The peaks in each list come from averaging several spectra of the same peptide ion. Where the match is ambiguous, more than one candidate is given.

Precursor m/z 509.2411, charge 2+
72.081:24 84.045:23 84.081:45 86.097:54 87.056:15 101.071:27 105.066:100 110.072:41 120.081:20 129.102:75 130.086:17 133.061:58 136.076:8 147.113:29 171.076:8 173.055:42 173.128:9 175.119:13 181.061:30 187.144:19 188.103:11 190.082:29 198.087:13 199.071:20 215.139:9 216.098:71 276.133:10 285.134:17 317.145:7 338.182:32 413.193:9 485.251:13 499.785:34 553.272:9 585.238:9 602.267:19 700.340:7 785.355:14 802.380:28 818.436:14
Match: SQTVHFQGN
ID confidence: 0.99
Other contenders: none found
Elemental formula: C43H64N14O15 | Monoisotopic mass: 1016.4676 Da | Bond coverage: 7 of 8 | Protein match: Thiol peroxidase (tpx, P0A862) | Residues: 2-10 | Protein's organism: Escherichia coli | Order not shown by the fragments: S1-Q2
Ions assigned:
mz,ion
133.061,y1
190.082,y2
602.267,y5
802.380,y7
216.098,b2
317.145,b3
553.272,b5
700.340,b6
173.055,y2-NH3
585.238,y5-NH3
785.355,y7-NH3
198.087,b2-H2O
199.071,b2-NH3
188.103,a2
276.133,internal FQ
285.134,internal HF
338.182,internal TVH
413.193,internal HFQ
485.251,internal TVHF
72.081,immonium V
84.045,immonium Q-NH3
87.056,immonium N
101.071,immonium Q
110.072,immonium H
120.081,immonium F

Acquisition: In terms of species, the sample is from Escherichia coli. Ion dissociation was performed by HCD.